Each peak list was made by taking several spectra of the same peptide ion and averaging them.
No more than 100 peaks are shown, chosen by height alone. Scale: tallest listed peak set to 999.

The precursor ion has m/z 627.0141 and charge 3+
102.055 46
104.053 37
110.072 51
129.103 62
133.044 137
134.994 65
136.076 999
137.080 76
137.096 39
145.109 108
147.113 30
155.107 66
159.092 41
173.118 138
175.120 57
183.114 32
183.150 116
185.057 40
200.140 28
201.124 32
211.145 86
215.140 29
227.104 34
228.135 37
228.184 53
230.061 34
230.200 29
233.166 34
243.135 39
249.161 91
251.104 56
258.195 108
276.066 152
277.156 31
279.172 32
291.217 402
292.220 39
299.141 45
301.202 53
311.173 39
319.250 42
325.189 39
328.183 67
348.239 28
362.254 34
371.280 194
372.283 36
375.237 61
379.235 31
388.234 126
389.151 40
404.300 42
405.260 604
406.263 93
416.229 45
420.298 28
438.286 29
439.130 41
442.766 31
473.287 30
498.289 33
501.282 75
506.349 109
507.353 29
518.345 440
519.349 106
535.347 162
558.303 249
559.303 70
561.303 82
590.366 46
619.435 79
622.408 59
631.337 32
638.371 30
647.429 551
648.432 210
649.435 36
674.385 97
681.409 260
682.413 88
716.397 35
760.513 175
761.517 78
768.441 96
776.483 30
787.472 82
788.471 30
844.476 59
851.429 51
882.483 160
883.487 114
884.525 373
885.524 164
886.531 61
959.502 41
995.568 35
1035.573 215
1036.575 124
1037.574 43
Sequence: [+144.1021]-LIYLLC[+57.0215]DYYINK[+144.1021] (near certain)
Calculated monoisotopic mass: 1878.0205 Da; Order taken from the database: Y3-L4
Assigned peaks: Imm-C(cam) at 133.044; Imm-Y at 136.076; Imm-Y+i at 137.080; whole tag at 145.109; int(IN-CO) at 200.140; int(IN) at 228.135; a1 at 230.200; int(IY-CO) at 249.161; b1 at 258.195; int(C[+57.0215]D) at 276.066; int(IY) at 277.156; y1 at 291.217; y1+i at 292.220; b2 at 371.280; b2+i at 372.283; y2-NH3 at 388.234; int(LC[+57.0215]D) at 389.151; y2 at 405.260; y2+i at 406.263; int(C[+57.0215]DY) at 439.130; a3 at 506.349; a3+i at 507.353; y3 at 518.345; y3+i at 519.349; a4 at 619.435; b4 at 647.429; b4+i at 648.432; b4+2i at 649.435; y4 at 681.409; y4+i at 682.413; b5 at 760.513; b5+i at 761.517; y5 at 844.476; y6 at 959.502; b7 at 1035.573; b7+i at 1036.575; b7+2i at 1037.574

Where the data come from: Sample from Plasmodium falciparum. Ions fragmented via HCD.